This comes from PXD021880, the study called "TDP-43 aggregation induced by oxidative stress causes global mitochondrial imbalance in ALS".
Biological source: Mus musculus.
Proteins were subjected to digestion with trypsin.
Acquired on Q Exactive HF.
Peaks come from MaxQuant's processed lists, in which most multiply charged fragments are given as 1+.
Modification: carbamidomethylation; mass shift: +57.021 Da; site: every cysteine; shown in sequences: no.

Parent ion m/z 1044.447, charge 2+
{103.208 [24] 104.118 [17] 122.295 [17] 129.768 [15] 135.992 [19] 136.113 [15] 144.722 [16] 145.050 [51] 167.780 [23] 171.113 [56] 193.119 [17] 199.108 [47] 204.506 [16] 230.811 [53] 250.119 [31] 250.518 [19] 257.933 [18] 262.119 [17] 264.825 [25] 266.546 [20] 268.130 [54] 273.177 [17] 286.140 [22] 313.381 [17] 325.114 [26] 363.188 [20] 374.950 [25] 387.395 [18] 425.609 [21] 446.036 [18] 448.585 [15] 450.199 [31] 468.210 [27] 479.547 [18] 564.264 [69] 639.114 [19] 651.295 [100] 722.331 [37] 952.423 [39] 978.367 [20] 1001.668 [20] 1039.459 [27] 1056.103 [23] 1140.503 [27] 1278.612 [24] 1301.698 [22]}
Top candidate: EAPTSSSSNSTSTEASGGSSEK
Confidence: good, 90%
Could also be: none
Formula: C79H130N24O42
Theoretical neutral mass: 2086.8774 Da
Explained intensity: 33%
Taxon: Mus musculus
Measured neutral mass: 2086.879 Da
Order taken from the database: E1-S10, T13-E14, G17-S19, S20-K22
Interpreted peaks: 363.188 [y3], 564.264 [y6], 651.295 [y7], 722.331 [y8], 952.423 [y10], 1039.459 [y11], 1140.503 [y12], 468.210 [b5-H2O], 268.130 [int PTS-H2O], 286.140 [int PTS]